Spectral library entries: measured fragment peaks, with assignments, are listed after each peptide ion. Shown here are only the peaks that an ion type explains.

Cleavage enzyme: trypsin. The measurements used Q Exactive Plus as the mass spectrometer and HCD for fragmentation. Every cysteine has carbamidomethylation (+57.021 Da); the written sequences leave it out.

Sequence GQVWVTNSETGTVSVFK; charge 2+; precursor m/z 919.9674
129.1016   736 y(1)-H2O, 130.0857   198 y(1)-NH3,
147.1120   353 y(1), 159.0752   98 int. TG,
159.0900   220 imm(W), 169.0590   103 b(2)-NH3,
173.1270   101 int. VT-CO, 186.0863   999 b(2),
187.1059   101 int. VS, 201.1222   192 int. VT,
228.1331   161 int. QV, 285.1544   550 b(3),
286.1542   403 int. VW, 294.1791   214 y(2),
471.2339   308 b(4), 480.2791   318 y(4),
570.3033   131 b(5), 737.4203   126 y(7),
838.4641   210 y(8), 967.5097   122 y(9),
1054.5359   257 y(10), 1168.5763   237 y(11),
1252.6129   124 y(12)-NH3, 1269.6243   706 y(12),
1368.6876   299 y(13), 1554.7859   134 y(14)
Reliability: 0.99

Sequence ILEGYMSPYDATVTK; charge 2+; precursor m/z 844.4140
129.1015   348 y(1)-H2O, 130.0857   105 y(1)-NH3,
136.0749   500 imm(Y), 147.1118   264 y(1),
159.0749   60 int. EG-CO, 173.0906   57 int. AT,
187.0700   112 int. EG, 199.1792   999 a(2),
201.1215   140 int. TV, 215.1373   115 int. LE-CO,
221.0905   66 int. GY, 227.1737   629 b(2),
243.1320   169 int. LE, 248.1589   184 y(2),
300.1540   184 int. LEG, 332.1223   86 int. EGY-H2O,
347.2283   88 y(3), 350.1317   271 int. EGY,
356.2162   102 b(3), 376.1477   143 int. PYD,
413.2378   59 b(4), 447.1855   123 int. PYDA,
447.7313   53 y(8)²⁺, 448.2747   165 y(4),
481.1761   58 int. EGYM, 519.3122   310 y(5),
548.2325   75 int. PYDAT, 629.2892   101 y(11)-H2O²⁺,
634.3387   145 y(6), 647.2989   53 int. PYDATV,
797.4051   71 y(7), 835.4133   51 p-H2O²⁺,
876.4517   69 y(8)-H2O, 894.4509   857 y(8),
963.4775   75 y(9)-H2O, 981.4814   853 y(9),
1094.5172   60 y(10)-H2O, 1112.5212   593 y(10),
1275.5837   179 y(11), 1332.6086   332 y(12),
1443.6545   85 y(13)-H2O, 1461.6490   290 y(13)
Reliability: 0.99

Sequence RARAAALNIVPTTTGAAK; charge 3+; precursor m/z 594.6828
129.1017   999 y(1)-H2O, 130.0858   466 y(1)-NH3,
147.1120   712 y(1), 201.1223   211 y(2)-NH3,
218.1490   273 y(2), 230.1128   79 int. TGA,
346.2082   97 y(4), 412.7440   209 b(8)²⁺,
469.2869   319 b(9)²⁺, 518.8209   481 b(10)²⁺,
548.2999   89 y(6), 580.3276   96 b(6)-NH3,
746.3987   379 y(8), 747.4251   343 b(15)²⁺,
768.9506   176 y(16)-H2O²⁺, 782.9459   214 b(16)²⁺,
804.4594   80 y(17)-H2O²⁺, 807.4623   86 b(8)-NH3,
818.4626   83 b(17)²⁺
Reliability: 0.99